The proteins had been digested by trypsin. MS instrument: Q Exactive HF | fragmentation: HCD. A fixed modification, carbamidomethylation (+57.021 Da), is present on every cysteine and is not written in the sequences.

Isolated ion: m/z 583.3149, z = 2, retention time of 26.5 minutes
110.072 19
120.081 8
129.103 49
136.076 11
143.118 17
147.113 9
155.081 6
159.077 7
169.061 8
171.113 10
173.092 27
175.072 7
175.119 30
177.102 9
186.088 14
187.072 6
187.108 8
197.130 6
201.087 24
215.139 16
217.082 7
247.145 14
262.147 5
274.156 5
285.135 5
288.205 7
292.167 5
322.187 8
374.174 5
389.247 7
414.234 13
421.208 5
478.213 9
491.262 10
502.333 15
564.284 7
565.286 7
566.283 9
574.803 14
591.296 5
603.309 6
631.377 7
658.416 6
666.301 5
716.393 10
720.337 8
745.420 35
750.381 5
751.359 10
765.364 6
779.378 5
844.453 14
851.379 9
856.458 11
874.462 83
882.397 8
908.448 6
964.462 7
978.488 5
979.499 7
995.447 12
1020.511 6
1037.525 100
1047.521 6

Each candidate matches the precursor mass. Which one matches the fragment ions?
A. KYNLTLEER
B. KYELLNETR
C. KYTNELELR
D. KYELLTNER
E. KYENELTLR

Final answer: E, KYENELTLR. b and y ions that find a matching peak: 4 for A, 6 for B, 5 for C, 6 for D and 10 for E.

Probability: 99%
Explained peaks:
136.076	imm Y
175.119	y(1)+
197.130	int. LT-H2O
215.139	int. LT
274.156	b(2)-H2O+
288.205	y(2)+
292.167	b(2)+
389.247	y(3)+
421.208	b(3)+
502.333	y(4)+
574.803	p-NH3++
631.377	y(5)+
745.420	y(6)+
856.458	y(7)-H2O+
874.462	y(7)+
1037.525	y(8)+